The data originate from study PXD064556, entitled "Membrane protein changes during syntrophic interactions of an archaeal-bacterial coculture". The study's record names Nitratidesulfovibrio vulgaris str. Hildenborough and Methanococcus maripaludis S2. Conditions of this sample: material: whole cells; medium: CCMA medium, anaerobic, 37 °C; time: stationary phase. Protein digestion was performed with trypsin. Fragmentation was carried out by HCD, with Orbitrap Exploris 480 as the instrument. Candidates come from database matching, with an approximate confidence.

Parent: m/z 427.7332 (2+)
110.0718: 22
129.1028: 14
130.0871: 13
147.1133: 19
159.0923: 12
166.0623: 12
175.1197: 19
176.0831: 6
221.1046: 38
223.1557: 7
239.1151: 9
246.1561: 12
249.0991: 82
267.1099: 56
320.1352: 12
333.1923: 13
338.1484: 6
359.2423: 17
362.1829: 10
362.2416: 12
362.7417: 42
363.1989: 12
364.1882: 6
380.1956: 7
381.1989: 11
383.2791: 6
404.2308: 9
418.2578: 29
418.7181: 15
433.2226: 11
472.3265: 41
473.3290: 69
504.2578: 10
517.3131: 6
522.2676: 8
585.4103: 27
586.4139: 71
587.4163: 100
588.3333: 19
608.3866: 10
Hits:
* EHALAWK: almost certain, 99%
Modified residues: none
Elemental formula: C40H59N11O10
Theoretical neutral mass: 853.4446 Da
Precursor error: +8.4 ppm
Explained intensity: 35%
Bond coverage: 5 of 6
Neutral mass: 853.452 Da
Order taken from the database: E1-H2
Ion assignments: 110.0718 = imm H, 129.1028 = y1-H2O+, 130.0871 = y1-NH3+, 147.1133 = y1+, 159.0923 = imm W, 239.1151 = a2+, 249.0991 = b2-H2O+, 267.1099 = b2+, 320.1352 = b3-H2O+, 333.1923 = y2+, 338.1484 = b3+, 404.2308 = y3+, 418.7181 = parent-H2O++, 433.2226 = b4-H2O+, 504.2578 = b5-H2O+, 517.3131 = y4+, 522.2676 = b5+
Apparently also in the isolation window: EHILLAR/2 at m/z 426.26, with 175.1197 = y1+, 246.1561 = y2+, 359.2423 = y3+, 380.1956 = b3+, 472.3265 = y4+, 585.4103 = y5+